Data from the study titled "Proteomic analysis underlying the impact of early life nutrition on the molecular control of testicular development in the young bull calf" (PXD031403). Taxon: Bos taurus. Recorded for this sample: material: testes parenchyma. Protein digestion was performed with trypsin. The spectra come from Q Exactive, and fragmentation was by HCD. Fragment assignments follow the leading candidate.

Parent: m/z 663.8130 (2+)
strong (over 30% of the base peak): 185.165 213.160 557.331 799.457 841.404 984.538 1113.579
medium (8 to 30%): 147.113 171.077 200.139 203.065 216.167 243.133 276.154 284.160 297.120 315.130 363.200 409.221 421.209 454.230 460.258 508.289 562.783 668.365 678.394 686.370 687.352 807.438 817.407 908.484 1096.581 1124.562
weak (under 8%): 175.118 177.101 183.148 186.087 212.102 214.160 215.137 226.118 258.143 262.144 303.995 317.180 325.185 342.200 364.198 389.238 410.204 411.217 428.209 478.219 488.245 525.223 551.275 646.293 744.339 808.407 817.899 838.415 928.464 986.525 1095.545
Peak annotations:
- 175.12: y1+
- 409.22: y3+
- 508.29: y4+
- 678.39: y6+
- 807.44: y7+
- 908.48: y8+
- 1124.56: y10+
- 562.78: y10++
- 203.07: b2+
First choice: SDSETEGLVFSR
Posterior probability: 0.90
Formula: C55H87N15O23 | Calculated mass: 1325.6099 Da | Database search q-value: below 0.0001 | Protein match: Erythrocyte membrane protein band 4.1 like 1 (EPB41L1, A0A3Q1MGI4) | Organism: Bos taurus | Observed mass: 1325.611 Da | Stretches of unproven order: S1-D2, S3-E4, G7-L8, F10-S11